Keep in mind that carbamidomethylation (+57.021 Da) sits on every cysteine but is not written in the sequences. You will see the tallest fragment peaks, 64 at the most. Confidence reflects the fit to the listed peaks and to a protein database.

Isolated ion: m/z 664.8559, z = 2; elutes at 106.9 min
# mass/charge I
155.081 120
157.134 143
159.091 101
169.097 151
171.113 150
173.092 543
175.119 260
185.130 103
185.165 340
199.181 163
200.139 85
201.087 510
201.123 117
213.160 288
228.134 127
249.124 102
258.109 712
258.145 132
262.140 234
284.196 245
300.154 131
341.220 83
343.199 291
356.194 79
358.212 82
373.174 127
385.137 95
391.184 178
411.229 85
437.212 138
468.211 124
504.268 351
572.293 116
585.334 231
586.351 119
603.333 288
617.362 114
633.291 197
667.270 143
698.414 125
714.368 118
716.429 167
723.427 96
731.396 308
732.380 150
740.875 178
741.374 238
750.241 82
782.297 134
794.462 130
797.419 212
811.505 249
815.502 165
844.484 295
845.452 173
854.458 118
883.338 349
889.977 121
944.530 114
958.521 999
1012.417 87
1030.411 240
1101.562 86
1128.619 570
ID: AEGINLQVLEDK - high
Mass error: -0.8 ppm; Bonds covered: 9 of 11; Taxon: Aquifex aeolicus; Observed mass: 1327.697 Da; Order taken from the database: A1-E2, D11-K12
Marked peaks: 262.140 is y2, 391.184 is y3, 504.268 is y4, 603.333 is y5, 731.396 is y6, 844.484 is y7, 958.521 is y8, 1128.619 is y10, 201.087 is b2, 258.109 is b3, 373.174 is y3-H2O, 585.334 is y5-H2O, 714.368 is y6-NH3, 468.211 is b5-NH3, 173.092 is a2, 171.113 is internal GI, 185.165 is internal VL-CO, 200.139 is internal IN-CO, 213.160 is internal VL, 228.134 is internal IN, 300.154 is internal EGI, 341.220 is internal INL, 356.194 is internal NLQ

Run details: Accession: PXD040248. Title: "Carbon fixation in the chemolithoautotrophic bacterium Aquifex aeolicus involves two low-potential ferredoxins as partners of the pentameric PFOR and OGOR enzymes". The sample is from Aquifex aeolicus. For digestion, trypsin was used. Note that the data were acquired on Q Exactive with HCD fragmentation.